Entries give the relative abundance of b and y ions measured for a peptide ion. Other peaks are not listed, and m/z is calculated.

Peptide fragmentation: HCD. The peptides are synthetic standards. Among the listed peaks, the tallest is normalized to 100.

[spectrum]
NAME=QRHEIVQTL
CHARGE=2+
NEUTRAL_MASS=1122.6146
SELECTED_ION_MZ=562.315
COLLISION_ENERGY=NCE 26
{"mz": 446.243, "int": 100} b7++
{"mz": 763.421, "int": 83} b6+
{"mz": 496.767, "int": 72} b8++
{"mz": 664.353, "int": 53} b5+
{"mz": 891.480, "int": 52} b7+
{"mz": 233.150, "int": 50} y2+
{"mz": 382.214, "int": 25} b6++
{"mz": 361.208, "int": 19} y3+
{"mz": 332.680, "int": 19} b5++
{"mz": 551.268, "int": 18} b4+
{"mz": 132.102, "int": 10} y1+
{"mz": 285.167, "int": 7} b2+
{"mz": 460.277, "int": 6} y4+
{"mz": 839.462, "int": 6} y7+
{"mz": 422.226, "int": 5} b3+
{"mz": 276.138, "int": 4} b4++
{"mz": 992.527, "int": 3} b8+
{"mz": 573.361, "int": 2} y5+

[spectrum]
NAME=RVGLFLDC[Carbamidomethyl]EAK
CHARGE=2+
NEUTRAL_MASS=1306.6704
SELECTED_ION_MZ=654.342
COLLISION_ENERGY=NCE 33
{"mz": 147.113, "int": 100} y1+
{"mz": 801.462, "int": 92} b7+
{"mz": 218.150, "int": 77} y2+
{"mz": 1090.535, "int": 60} b9+
{"mz": 507.223, "int": 54} y4+
{"mz": 573.351, "int": 33} b5+
{"mz": 1161.572, "int": 23} b10+
{"mz": 686.435, "int": 22} b6+
{"mz": 961.492, "int": 19} b8+
{"mz": 426.282, "int": 15} b4+
{"mz": 622.250, "int": 14} y5+
{"mz": 735.334, "int": 11} y6+
{"mz": 347.193, "int": 11} y3+
{"mz": 882.403, "int": 9} y7+
{"mz": 1151.577, "int": 8} y10+
{"mz": 343.721, "int": 8} b6++
{"mz": 401.235, "int": 8} b7++
{"mz": 581.290, "int": 5} b10++

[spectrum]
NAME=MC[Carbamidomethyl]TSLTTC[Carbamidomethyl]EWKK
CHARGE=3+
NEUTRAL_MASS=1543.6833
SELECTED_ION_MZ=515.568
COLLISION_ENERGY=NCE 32
{"mz": 952.456, "int": 100} y7+
{"mz": 851.408, "int": 78} y6+
{"mz": 627.313, "int": 59} y10++
{"mz": 750.360, "int": 57} y5+
{"mz": 707.329, "int": 56} y11++
{"mz": 292.078, "int": 54} b2+
{"mz": 461.287, "int": 41} y3+
{"mz": 147.113, "int": 40} y1+
{"mz": 1152.572, "int": 39} y9+
{"mz": 576.790, "int": 39} y9++
{"mz": 275.208, "int": 34} y2+
{"mz": 533.273, "int": 33} y8++
{"mz": 1065.540, "int": 31} y8+
{"mz": 476.731, "int": 27} y7++
{"mz": 590.330, "int": 24} y4+
{"mz": 426.208, "int": 20} y6++
{"mz": 375.684, "int": 12} y5++
{"mz": 480.158, "int": 12} b4+
{"mz": 393.126, "int": 9} b3+
{"mz": 593.242, "int": 7} b5+
{"mz": 1253.620, "int": 5} y10+
{"mz": 694.290, "int": 2} b6+
{"mz": 231.147, "int": 2} y3++